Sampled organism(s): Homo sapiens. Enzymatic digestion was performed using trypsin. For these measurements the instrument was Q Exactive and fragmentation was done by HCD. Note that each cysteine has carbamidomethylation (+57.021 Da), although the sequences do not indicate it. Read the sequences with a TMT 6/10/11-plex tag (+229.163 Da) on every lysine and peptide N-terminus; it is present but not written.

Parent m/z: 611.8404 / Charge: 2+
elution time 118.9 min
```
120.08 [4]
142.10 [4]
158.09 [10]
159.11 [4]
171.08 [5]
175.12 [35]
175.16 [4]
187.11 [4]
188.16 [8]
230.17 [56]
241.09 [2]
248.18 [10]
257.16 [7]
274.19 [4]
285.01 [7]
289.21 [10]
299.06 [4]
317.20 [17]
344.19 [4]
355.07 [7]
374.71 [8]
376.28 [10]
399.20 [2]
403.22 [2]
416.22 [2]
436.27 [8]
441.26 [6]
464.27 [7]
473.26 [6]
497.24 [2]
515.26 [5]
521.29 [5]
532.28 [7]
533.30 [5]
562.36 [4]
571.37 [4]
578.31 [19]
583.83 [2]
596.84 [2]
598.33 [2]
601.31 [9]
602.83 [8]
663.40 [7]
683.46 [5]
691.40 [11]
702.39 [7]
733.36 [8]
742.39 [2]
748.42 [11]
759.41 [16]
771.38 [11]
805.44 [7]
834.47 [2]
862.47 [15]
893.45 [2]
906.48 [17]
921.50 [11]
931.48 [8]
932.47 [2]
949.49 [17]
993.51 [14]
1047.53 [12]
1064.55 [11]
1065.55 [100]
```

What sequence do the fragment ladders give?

The precursor has m/z 611.8404 and charge 2+, which gives a neutral mass of 1221.666 Da.

The y series is read from the C-terminus and starts from water plus a proton (19.018):
y1 175.12: +156.10 = R
y2 274.19: +99.07 = V
y? 532.28: +258.09 = a gap consistent with E + E
y? 702.39: +170.11 = a gap (could be A + V, or G + L/I, in either order)
y? 759.41: +57.02 = G
y? 906.48: +147.07 = F
MH+ minus the last y ion: 316.19 = S with the terminal +229.16

Series: b; read from: N-terminus; start: a proton (1.007):
b1 317.20: +316.19 = S with the terminal +229.16
b2 464.27: +147.07 = F
b3 521.29: +57.02 = G
b4 578.31: +57.02 = G
b5 691.40: +113.09 = L/I
b6 748.42: +57.02 = G
b7 805.44: +57.02 = G
b8 862.47: +57.03 = G
b9 949.49: +87.02 = S
Remaining mass between the last b ion and MH+ - H2O: 255.17 = a gap (could be R + V, in either order)

The spectrum is assigned to SFGGLGGGSVR, calculated mass 1221.667 Da. The ladders do not distinguish L from I.

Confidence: almost certain, 99%
Assignments: [(175.12, "y1"), (274.19, "y2"), (532.28, "y6"), (702.39, "y8"), (759.41, "y9"), (906.48, "y10"), (317.20, "b1"), (464.27, "b2"), (521.29, "b3"), (578.31, "b4"), (691.40, "b5"), (748.42, "b6"), (805.44, "b7"), (862.47, "b8"), (949.49, "b9"), (158.09, "y1-NH3"), (257.16, "y2-NH3"), (344.19, "y3-NH3"), (515.26, "y6-NH3"), (742.39, "y9-NH3"), (931.48, "b9-H2O"), (289.21, "a1"), (436.27, "a2"), (663.40, "a5"), (834.47, "a8"), (921.50, "a9"), (602.83, "precursor-H2O++"), (159.11, "internal SV-CO"), (187.11, "internal SV"), (120.08, "imm F"), (230.17, "tag ion")]